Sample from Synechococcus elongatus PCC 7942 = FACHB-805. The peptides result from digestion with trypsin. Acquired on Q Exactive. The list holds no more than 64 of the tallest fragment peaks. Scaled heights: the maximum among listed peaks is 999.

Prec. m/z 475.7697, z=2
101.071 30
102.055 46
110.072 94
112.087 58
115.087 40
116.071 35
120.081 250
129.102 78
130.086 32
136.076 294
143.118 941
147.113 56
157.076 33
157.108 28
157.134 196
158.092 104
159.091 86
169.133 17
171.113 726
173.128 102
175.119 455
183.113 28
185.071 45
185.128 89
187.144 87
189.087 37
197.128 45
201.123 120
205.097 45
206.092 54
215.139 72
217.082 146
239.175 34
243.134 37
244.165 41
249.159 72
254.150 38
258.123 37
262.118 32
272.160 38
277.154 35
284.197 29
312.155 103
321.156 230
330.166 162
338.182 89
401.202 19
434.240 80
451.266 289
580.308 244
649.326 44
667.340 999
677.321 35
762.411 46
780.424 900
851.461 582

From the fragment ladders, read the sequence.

With a charge of 2+, the precursor at m/z 475.7697 amounts to 949.525 Da as a neutral molecule.

y ladder, read from the C-terminal end, beginning with water plus a proton (19.018):
y1 175.119: +156.101 = R
y2 338.182: +163.063 = Y
y3 451.266: +113.084 = L/I
y4 580.308: +129.042 = E
y5 667.340: +87.032 = S
y6 780.424: +113.084 = L/I
y7 851.461: +71.037 = A
Subtract the last y ion from the whole peptide (MH+): 99.07 = V

b ions, from the N-terminus, starting at a proton (1.007):
b2 171.113: +170.106 = a gap, perhaps A + V, or G + L/I
b3 284.197: +113.084 = L/I

Match: VALSELYR, calculated mass 949.523 Da. The mass differences alone cannot distinguish L from I.

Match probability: 99%
Peaks accounted for: 175.12 -> y1, 338.18 -> y2, 451.27 -> y3, 580.31 -> y4, 667.34 -> y5, 780.42 -> y6, 851.46 -> y7, 171.11 -> b2, 284.20 -> b3, 157.11 -> y1-H2O, 158.09 -> y1-NH3, 321.16 -> y2-NH3, 434.24 -> y3-NH3, 649.33 -> y5-H2O, 762.41 -> y6-H2O, 143.12 -> a2, 157.13 -> int. AL-CO, 173.13 -> int. LS-CO, 183.11 -> int. LS-H2O, 185.13 -> int. AL, 189.09 -> int. SE-CO, 201.12 -> int. LS, 215.14 -> int. EL-CO, 217.08 -> int. SE, 243.13 -> int. EL, 249.16 -> int. LY-CO, 254.15 -> int. ALS-H2O, 272.16 -> int. ALS, 277.15 -> int. LY, 312.16 -> int. LSE-H2O, 330.17 -> int. LSE, 401.20 -> int. ALSE, 102.06 -> Imm-E, 112.09 -> Imm-R-NH3, 136.08 -> Imm-Y